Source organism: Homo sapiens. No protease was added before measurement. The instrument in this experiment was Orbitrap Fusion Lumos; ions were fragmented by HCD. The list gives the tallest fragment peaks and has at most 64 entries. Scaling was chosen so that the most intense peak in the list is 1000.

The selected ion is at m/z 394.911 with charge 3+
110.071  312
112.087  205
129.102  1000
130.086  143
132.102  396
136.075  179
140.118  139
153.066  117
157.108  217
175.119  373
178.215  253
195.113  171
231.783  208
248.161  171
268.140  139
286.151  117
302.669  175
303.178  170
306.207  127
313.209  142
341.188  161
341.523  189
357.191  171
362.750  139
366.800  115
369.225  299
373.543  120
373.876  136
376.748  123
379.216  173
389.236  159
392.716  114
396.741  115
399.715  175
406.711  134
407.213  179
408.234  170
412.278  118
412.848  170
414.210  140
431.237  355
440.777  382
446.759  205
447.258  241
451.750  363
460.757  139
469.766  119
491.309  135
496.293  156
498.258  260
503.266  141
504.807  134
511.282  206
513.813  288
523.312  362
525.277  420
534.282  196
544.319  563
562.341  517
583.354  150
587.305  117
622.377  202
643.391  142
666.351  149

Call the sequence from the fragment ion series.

The neutral mass is 1181.711 Da for the 3+ precursor at m/z 394.911.

The y-ion series, read from the C-terminus, with a start of 19.018 (water plus a proton):
y1 175.119: +156.101 = R
y2 303.178: +128.059 = Q
y3 431.237: +128.059 = Q
y4 544.319: +113.082 = L/I
y5 643.391: +99.072 = V
Subtract the last y ion from the whole peptide (MH+): 539.33 = a stretch of undetermined residues

Stepping through the b ions from the N-terminus, beginning from a proton (1.007):
b2 313.209: +312.202 = maybe R + R
b3 412.278: +99.069 = V

From b 412.278, y 643.391 and the neutral mass: 128.06 = Q

Putting the steps together: <gap 312.202>VQVLQQR. This is not a full sequence. Leu and Ile weigh the same, so both are written L.

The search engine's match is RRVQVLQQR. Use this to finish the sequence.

312.202 = RR (calculated 312.202)
Peptide mass: 1181.711 Da (calculated).

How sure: confident, 99%
Identified fragments: 112.09 = immonium R-NH3; 157.11 = b2++; 175.12 = y1; 286.15 = y2-NH3; 303.18 = y2; 313.21 = b2; 376.75 = b6++; 389.24 = prec-NH3+++; 412.28 = b3; 414.21 = y3-NH3; 431.24 = y3; 440.78 = b7++; 496.29 = b8-NH3++; 504.81 = b8++; 513.81 = y8++; 523.31 = b4-NH3; 544.32 = y4; 622.38 = b5-NH3; 643.39 = y5